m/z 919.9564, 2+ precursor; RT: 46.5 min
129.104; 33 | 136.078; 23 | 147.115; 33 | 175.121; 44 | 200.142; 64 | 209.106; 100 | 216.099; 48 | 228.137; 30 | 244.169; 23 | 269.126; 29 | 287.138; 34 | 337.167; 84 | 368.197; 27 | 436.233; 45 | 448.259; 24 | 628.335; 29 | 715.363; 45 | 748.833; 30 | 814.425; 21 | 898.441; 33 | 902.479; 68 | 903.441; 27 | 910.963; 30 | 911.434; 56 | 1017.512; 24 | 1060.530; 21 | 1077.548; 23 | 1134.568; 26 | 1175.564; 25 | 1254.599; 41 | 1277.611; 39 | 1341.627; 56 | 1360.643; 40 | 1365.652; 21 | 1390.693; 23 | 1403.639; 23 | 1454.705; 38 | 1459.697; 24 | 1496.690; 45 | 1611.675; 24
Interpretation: AHQVVEDGYEFFAK(carb)R, 0.35; or other, 0.65
Observed mass: 1837.898 Da
Explained peaks: 136.078 (imm(Y)), 175.121 (y1), 209.106 (b2), 337.167 (b3), 436.233 (b4), 910.963 (precursor-H2O 2+), 911.434 (precursor-NH3 2+), 1060.530 (y8), 1175.564 (y9)

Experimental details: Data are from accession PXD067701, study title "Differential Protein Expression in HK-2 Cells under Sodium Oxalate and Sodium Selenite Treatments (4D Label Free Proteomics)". The sample is from Homo sapiens. Recorded for this sample: strain: HK-2; material: cells. The sample was digested using trypsin. Spectra from Q Exactive, fragmentation method HCD.